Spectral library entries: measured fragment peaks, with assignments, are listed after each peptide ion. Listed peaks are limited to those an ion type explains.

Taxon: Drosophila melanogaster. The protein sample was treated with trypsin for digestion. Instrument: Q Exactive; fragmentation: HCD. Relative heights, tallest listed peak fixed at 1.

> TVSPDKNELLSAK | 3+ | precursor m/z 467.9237
<p m="102.055" h="0.10"/> immonium E
<p m="129.102" h="0.50"/> y1-H2O
<p m="130.086" h="0.25"/> y1-NH3
<p m="147.113" h="0.35"/> y1
<p m="173.128" h="1.00"/> a2
<p m="183.112" h="0.06"/> b2-H2O
<p m="200.139" h="0.04"/> y2-H2O
<p m="201.123" h="0.27"/> b2
<p m="218.150" h="0.10"/> y2
<p m="288.156" h="0.04"/> b3
<p m="300.118" h="0.05"/> int(SPD)
<p m="305.182" h="0.13"/> y3
<p m="357.177" h="0.03"/> int(NEL)
<p m="418.265" h="0.07"/> y4
<p m="531.344" h="0.03"/> y5
<p m="549.294" h="0.03"/> b10 2+
<p m="557.808" h="0.10"/> y10 2+
<p m="601.326" h="0.11"/> y11 2+
<p m="660.398" h="0.04"/> y6
<p m="774.436" h="0.07"/> y7
<p m="902.532" h="0.05"/> y8
<p m="1017.561" h="0.06"/> y9
P(correct): 0.99

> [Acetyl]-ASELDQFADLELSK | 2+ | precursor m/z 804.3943
<p m="101.071" h="0.31"/> immonium Q
<p m="102.055" h="0.65"/> immonium E
<p m="120.081" h="1.00"/> immonium F
<p m="129.102" h="0.75"/> y1-H2O
<p m="130.087" h="0.27"/> y1-NH3
<p m="147.113" h="0.41"/> y1
<p m="183.076" h="0.16"/> b2-H2O
<p m="201.087" h="0.39"/> b2
<p m="234.145" h="0.41"/> y2
<p m="312.119" h="0.77"/> b3-H2O
<p m="330.128" h="0.52"/> b3
<p m="347.228" h="0.35"/> y3
<p m="443.215" h="0.23"/> b4
<p m="476.271" h="0.31"/> y4
<p m="558.246" h="0.26"/> b5
<p m="589.349" h="0.25"/> y5
<p m="704.378" h="0.19"/> y6
<p m="775.419" h="0.41"/> y7
<p m="922.480" h="0.24"/> y8
<p m="1165.586" h="0.28"/> y10
P(correct): 0.99

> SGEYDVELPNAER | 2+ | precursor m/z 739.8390
<p m="102.055" h="0.39"/> immonium E
<p m="117.066" h="0.06"/> a2
<p m="136.076" h="0.57"/> immonium Y
<p m="145.061" h="0.35"/> b2
<p m="175.119" h="0.47"/> y1
<p m="246.108" h="0.09"/> a3
<p m="256.092" h="0.12"/> b3-H2O
<p m="274.103" h="0.65"/> b3
<p m="283.139" h="0.10"/> int(PNA)
<p m="286.150" h="0.09"/> y2-H2O
<p m="325.186" h="0.07"/> int(LPN)
<p m="437.166" h="0.08"/> b4
<p m="552.187" h="0.12"/> b5
<p m="569.266" h="0.15"/> y5-NH3
<p m="586.293" h="1.00"/> y5
<p m="699.378" h="0.58"/> y6
<p m="828.419" h="0.86"/> y7
<p m="927.489" h="0.43"/> y8
<p m="1042.514" h="0.50"/> y9
<p m="1205.574" h="0.21"/> y10
P(correct): 0.99

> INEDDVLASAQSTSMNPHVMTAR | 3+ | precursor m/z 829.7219
<p m="101.071" h="0.27"/> immonium Q
<p m="110.071" h="0.18"/> immonium H
<p m="175.119" h="0.31"/> y1
<p m="200.139" h="0.74"/> a2
<p m="211.107" h="0.22"/> b2-NH3
<p m="228.134" h="1.00"/> b2
<p m="246.156" h="0.09"/> y2
<p m="287.135" h="0.14"/> int(SAQ)
<p m="330.130" h="0.16"/> int(DDV)
<p m="342.093" h="0.13"/> int(EDD-H2O)
<p m="347.203" h="0.20"/> y3
<p m="357.178" h="0.12"/> b3
<p m="358.173" h="0.11"/> int(ASAQ)
<p m="359.120" h="0.12"/> int(NED)
<p m="360.103" h="0.13"/> int(EDD)
<p m="406.214" h="0.10"/> y7 2+
<p m="443.215" h="0.09"/> int(DDVL)
<p m="474.146" h="0.28"/> int(NEDD)
<p m="478.244" h="0.48"/> y4
<p m="570.203" h="0.10"/> b5-NH3
<p m="572.266" h="0.09"/> y10 2+
<p m="577.312" h="0.29"/> y5
<p m="587.229" h="0.10"/> b5
<p m="658.300" h="0.09"/> a6
<p m="686.296" h="0.13"/> b6
<p m="714.367" h="0.15"/> y6
<p m="721.831" h="0.14"/> y13-NH3 2+
<p m="730.332" h="0.09"/> y13 2+
<p m="765.860" h="0.09"/> y14 2+
<p m="809.376" h="0.10"/> y15 2+
<p m="811.423" h="0.92"/> y7
<p m="844.896" h="0.15"/> y16 2+
<p m="845.400" h="0.17"/> y16 2+ iso1
<p m="901.438" h="0.37"/> y17 2+
<p m="925.464" h="0.35"/> y8
<p m="1056.504" h="0.18"/> y9
<p m="1143.539" h="0.30"/> y10
<p m="1244.589" h="0.21"/> y11
<p m="1331.616" h="0.34"/> y12
<p m="1431.674" h="0.21"/> b14
<p m="1432.689" h="0.21"/> b14 iso1
<p m="1459.689" h="0.14"/> y13
<p m="1617.762" h="0.09"/> y15
P(correct): 0.99